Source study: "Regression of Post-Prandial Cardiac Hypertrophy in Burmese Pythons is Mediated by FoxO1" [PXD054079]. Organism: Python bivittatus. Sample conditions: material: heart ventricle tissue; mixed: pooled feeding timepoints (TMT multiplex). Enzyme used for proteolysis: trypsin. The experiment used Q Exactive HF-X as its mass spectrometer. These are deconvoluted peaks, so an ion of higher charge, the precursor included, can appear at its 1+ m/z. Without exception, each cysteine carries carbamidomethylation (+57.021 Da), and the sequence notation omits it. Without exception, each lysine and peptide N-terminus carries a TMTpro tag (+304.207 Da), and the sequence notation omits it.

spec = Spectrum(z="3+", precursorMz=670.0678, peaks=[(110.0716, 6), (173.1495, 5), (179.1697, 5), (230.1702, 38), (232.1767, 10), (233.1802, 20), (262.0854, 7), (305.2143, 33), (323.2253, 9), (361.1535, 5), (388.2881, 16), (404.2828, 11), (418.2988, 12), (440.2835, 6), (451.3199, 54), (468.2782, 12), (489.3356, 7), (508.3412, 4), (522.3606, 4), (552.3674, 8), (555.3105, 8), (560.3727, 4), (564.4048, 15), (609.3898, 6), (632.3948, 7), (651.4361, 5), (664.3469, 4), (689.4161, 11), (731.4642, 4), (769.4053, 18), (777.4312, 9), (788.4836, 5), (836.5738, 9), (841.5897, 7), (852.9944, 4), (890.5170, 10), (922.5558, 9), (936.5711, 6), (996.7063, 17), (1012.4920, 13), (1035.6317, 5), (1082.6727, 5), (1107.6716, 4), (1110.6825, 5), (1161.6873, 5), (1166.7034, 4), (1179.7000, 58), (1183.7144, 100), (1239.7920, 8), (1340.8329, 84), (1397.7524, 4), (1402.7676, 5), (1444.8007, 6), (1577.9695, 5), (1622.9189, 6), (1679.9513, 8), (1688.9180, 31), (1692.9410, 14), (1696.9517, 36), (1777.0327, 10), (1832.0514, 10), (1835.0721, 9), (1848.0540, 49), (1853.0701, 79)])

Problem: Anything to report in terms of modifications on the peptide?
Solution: Negative.

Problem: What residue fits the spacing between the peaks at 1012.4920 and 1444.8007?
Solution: The match is lysine (K) with a TMTpro tag: gap 432.3087, residue mass 432.3021.

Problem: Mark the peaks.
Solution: {"451.3199": "y1", "564.4048": "y2", "996.7063": "y3", "1239.7920": "y5", "468.2782": "b1", "555.3105": "b2", "769.4053": "b4", "1012.4920": "b6", "1444.8007": "b7", "440.2835": "a1", "305.2143": "tag ion"}

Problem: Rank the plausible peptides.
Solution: YSVDQDKLK (almost certain)

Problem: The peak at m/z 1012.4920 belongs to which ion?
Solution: At m/z 1012.4920: b6, corresponding to the first 6 residues (YSVDQD), charge 1+.

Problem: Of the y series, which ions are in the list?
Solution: y1, y2, y3 and y5.

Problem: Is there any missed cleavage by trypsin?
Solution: 1 missed: after K7.

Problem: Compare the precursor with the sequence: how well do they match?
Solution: The theoretical m/z is 670.0680, which gives an error of -0.3 ppm.